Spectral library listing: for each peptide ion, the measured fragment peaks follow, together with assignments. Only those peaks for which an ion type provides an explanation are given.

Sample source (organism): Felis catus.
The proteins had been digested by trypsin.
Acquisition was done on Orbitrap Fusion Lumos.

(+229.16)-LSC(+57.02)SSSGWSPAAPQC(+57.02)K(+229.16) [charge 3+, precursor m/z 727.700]
(141.101,7) (PA-CO internal);
(159.091,24) (W immonium);
(169.096,22) (PA internal);
(185.091,4) (SP internal);
(226.118,9) (PQ internal);
(230.169,20) (whole tag);
(238.117,3) (SPA-H2O internal);
(240.133,11) (PAA internal);
(256.128,9) (SPA internal);
(315.258,3) (a1);
(324.171,3) (y3-NH3^2);
(327.165,4) (SPAA internal);
(332.686,3) (y3^2);
(343.253,6) (b1);
(372.698,8) (y4-NH3^2);
(376.275,16) (y1);
(381.211,37) (y4^2);
(416.730,10) (y5^2);
(430.285,3) (b2);
(500.775,7) (y7^2);
(536.305,33) (y2);
(590.315,7) (b3);
(647.333,5) (y3-NH3);
(664.363,15) (y3);
(677.346,8) (b4);
(746.364,3) (b5-H2O);
(761.415,100) (y4);
(764.378,11) (b5);
(823.414,3) (a6);
(832.451,14) (y5);
(851.411,14) (b6);
(880.437,3) (a7);
(890.423,4) (b7-H2O);
(903.483,3) (y6);
(908.431,46) (b7);
(1000.541,24) (y7);
(1066.514,15) (a8);
(1087.572,5) (y8);
(1094.509,25) (b8);
(1153.547,5) (a9);
(1163.529,9) (b9-H2O);
(1181.539,29) (b9);
(1321.631,3) (a11);
(1349.634,7) (b11);
(1420.657,6) (b12)
Reliability: confident, 99%

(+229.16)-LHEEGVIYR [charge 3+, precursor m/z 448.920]
(102.055,41) (E immonium);
(110.071,64) (H immonium);
(136.075,18) (Y immonium);
(158.092,10) (y1-NH3);
(175.118,44) (y1);
(187.071,5) (EG internal);
(230.169,42) (whole tag);
(240.660,51) (b2^2);
(249.159,8) (IY-CO internal);
(270.180,5) (GVI internal);
(277.154,5) (IY internal);
(286.139,6) (EGV internal);
(298.103,4) (EEG-H2O internal);
(305.181,33) (b3^2);
(315.258,32) (a1);
(316.113,4) (EEG internal);
(321.155,31) (y2-NH3);
(338.181,28) (y2);
(343.253,96) (b1);
(360.696,5) (b4-H2O^2);
(369.702,18) (b4^2);
(389.207,10) (b5-H2O^2);
(398.213,25) (b5^2);
(434.240,8) (y3-NH3);
(442.917,4) (precursor-H2O^3);
(451.265,54) (y3);
(452.317,23) (a2);
(480.312,100) (b2);
(501.751,4) (y8^2);
(550.333,17) (y4);
(581.359,4) (a3);
(607.354,89) (y5);
(609.353,11) (b3);
(718.385,16) (y6-H2O);
(736.396,49) (y6);
(795.416,12) (b5);
(847.426,7) (y7-H2O);
(865.436,20) (y7);
(894.483,4) (b6)
Reliability: confident, 99%

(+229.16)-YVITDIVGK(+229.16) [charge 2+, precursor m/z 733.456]
(136.075,18) (Y immonium);
(230.169,100) (whole tag);
(365.239,15) (a1);
(376.275,47) (y1);
(393.233,35) (b1);
(433.297,77) (y2);
(464.307,7) (a2);
(492.301,26) (b2);
(532.365,14) (y3);
(605.386,12) (b3);
(645.448,15) (y4);
(821.464,24) (b5);
(861.523,18) (y6);
(974.604,14) (y7);
(1073.681,9) (y8);
(1074.678,11) (y8 13C)
Reliability: confident, 99%

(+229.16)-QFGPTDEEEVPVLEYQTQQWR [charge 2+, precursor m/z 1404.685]
(175.118,20) (y1);
(230.169,62) (whole tag);
(330.233,37) (a1);
(358.228,100) (b1);
(477.301,31) (a2);
(505.297,55) (b2);
(562.318,45) (b3);
(600.294,10) (y4-NH3);
(718.365,12) (y5);
(760.415,11) (b5);
(875.444,55) (b6);
(1004.489,13) (b7);
(1009.483,26) (y7);
(1133.522,13) (b8);
(1138.529,14) (y8);
(1234.575,11) (y9-NH3);
(1262.570,23) (b9);
(1333.647,13) (y10-NH3);
(1361.630,25) (b10);
(1362.643,26) (b10 13C);
(1396.175,21) (precursor-NH3^2);
(1447.724,43) (y11);
(1448.732,50) (y11 13C)
Reliability: confident, 99%

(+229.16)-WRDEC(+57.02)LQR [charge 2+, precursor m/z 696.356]
(112.086,2) (R-NH3 immonium);
(158.092,2) (y1-NH3);
(175.118,22) (y1);
(230.169,12) (whole tag);
(286.149,2) (y2-NH3);
(416.253,2) (b1);
(488.731,3) (b5^2);
(572.349,3) (b2);
(576.287,5) (y4);
(609.297,5) (b7^2);
(670.349,9) (b3-NH3);
(687.364,12) (b3);
(687.839,100) (precursor-NH3^2);
(705.331,18) (y5);
(799.394,2) (b4-NH3);
(816.419,3) (b4);
(820.357,7) (y6);
(959.425,6) (b5-NH3);
(1061.532,5) (a6);
(1072.505,5) (b6-NH3);
(1089.530,4) (b6)
Reliability: confident, 99%